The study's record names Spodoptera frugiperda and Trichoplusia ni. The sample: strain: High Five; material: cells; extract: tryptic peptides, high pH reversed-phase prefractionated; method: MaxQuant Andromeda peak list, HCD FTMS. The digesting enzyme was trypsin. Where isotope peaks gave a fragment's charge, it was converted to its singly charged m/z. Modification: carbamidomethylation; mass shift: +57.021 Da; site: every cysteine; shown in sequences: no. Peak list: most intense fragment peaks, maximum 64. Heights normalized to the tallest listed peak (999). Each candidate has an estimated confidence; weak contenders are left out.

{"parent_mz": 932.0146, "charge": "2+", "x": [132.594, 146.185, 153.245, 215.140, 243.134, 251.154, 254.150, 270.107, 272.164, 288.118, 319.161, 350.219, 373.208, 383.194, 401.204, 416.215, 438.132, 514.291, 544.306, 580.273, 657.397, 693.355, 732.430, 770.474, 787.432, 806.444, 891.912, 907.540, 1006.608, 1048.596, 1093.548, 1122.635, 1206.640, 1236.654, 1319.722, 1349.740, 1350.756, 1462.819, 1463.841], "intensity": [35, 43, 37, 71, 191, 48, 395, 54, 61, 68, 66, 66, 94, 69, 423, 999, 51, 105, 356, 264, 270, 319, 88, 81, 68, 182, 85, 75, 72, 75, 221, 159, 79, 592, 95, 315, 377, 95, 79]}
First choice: GTIEIIN[+0.9840]DVHILKPGDK - medium
Peak identities: y3+ +GDK at 319.16; y4+ +P at 416.22; y5+ +K at 544.31; y6+ +L at 657.40; y7+ +I at 770.47; y8+ +H at 907.54; y9+ +V at 1006.61; y11+ +N[+0.9840]D at 1236.65; y12+ +I at 1349.74; y13+ +I at 1462.82; b3+ +GTI at 272.16; b4+ +E at 401.20; b5+ +I at 514.29; b10+ at 1093.55; b11+ +I at 1206.64; b12+ +L at 1319.72; y14-H2O++ at 787.43; b3-H2O+ at 254.15; b4-H2O+ at 383.19; a4+ at 373.21; internal TI at 215.14; internal IE at 243.13; internal PGD at 270.11; internal VHI at 350.22